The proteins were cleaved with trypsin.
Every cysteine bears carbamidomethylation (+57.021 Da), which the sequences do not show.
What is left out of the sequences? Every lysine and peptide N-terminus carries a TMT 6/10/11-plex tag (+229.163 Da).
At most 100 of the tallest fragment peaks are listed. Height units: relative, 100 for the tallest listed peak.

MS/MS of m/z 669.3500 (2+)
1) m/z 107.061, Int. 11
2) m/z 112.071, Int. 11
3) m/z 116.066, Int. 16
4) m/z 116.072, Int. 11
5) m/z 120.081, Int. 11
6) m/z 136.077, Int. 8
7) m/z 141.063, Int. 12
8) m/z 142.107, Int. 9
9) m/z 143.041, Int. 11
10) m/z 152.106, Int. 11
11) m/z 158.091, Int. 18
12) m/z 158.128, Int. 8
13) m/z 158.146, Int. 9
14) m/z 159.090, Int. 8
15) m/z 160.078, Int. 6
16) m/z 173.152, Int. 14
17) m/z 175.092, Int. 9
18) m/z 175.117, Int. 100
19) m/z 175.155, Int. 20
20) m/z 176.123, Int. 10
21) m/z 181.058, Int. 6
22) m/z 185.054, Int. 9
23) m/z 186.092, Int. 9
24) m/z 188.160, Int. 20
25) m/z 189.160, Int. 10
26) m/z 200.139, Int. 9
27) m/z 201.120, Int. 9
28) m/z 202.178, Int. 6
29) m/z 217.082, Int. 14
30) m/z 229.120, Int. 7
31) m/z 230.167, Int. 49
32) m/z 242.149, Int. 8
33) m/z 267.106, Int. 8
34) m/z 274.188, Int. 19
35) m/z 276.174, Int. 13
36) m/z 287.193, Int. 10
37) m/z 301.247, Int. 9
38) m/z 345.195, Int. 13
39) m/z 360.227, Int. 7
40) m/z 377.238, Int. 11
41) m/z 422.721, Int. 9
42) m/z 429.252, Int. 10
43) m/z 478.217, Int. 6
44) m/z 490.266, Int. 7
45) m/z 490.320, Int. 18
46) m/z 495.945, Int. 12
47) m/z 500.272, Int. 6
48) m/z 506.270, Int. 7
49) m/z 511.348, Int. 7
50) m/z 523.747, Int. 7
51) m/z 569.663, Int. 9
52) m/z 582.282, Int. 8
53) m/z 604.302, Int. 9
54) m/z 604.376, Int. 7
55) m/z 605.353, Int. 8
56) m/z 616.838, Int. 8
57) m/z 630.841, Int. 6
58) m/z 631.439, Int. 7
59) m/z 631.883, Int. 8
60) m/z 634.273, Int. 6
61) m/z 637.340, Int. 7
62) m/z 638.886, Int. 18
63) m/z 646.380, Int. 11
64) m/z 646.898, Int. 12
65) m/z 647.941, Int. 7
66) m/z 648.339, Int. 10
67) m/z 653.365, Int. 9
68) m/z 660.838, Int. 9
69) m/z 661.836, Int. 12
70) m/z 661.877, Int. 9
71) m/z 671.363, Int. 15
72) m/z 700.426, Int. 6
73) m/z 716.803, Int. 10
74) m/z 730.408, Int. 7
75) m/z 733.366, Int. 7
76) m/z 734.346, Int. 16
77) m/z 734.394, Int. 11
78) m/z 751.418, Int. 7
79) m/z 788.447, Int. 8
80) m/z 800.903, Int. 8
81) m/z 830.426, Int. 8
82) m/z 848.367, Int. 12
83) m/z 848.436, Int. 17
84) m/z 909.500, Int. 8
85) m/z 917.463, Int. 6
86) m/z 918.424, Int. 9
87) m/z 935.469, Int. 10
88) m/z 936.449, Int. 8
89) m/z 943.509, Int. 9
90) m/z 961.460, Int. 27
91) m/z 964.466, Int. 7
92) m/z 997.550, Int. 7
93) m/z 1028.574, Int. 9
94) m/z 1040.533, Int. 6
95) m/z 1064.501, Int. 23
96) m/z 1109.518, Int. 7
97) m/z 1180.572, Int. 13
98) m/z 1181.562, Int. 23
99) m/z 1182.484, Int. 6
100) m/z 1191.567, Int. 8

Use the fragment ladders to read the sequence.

Precursor: m/z 669.3500; charge: 2+; neutral mass: 1336.685 Da.

The y ions, taken from the C-terminus, build up from water plus a proton (19.018):
y1 175.117: +156.099 = R
y2 274.188: +99.071 = V
y4 490.266: +216.078 = a gap (could be D + T, or E + S, in either order)
y5 604.302: +114.036 = N
y7 848.367: +244.065 = a gap (could be D + E, in either order)
y8 961.460: +113.093 = L/I
From the end of the y ladder to the whole peptide (MH+): 376.23 = F with the terminal +229.16

The b series is read from the N-terminus and starts from a proton (1.007):
b1 377.238: +376.231 = F with the terminal +229.16
b2 490.320: +113.082 = L/I
b3 605.353: +115.033 = D
b4 734.394: +129.041 = E
b5 848.436: +114.042 = N
b6 935.469: +87.033 = S
b7 1064.501: +129.032 = E
Remaining mass between the last b ion and MH+ - H2O: 255.18 = a gap (could be R + V, in either order)

Answer: the peptide is FLDENSEVR, with calculated mass 1336.683 Da. The steps do not tell L from I, so the letters chosen there are not shown by the ladders.

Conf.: very strong, 99%
Fragment ions:
immonium F 120.081
y1-NH3 158.091
y1 175.117
y1 M+1 176.123
y2 274.188
b1 377.238
y4 490.266
b2 490.320
y5 604.302
b3 605.353
prec-NH3^2+ 660.838
b4 734.394
b5-H2O 830.426
y7 848.367
b5 848.436
b6-H2O 917.463
b6-NH3 918.424
b6 935.469
y8 961.460
b7 1064.501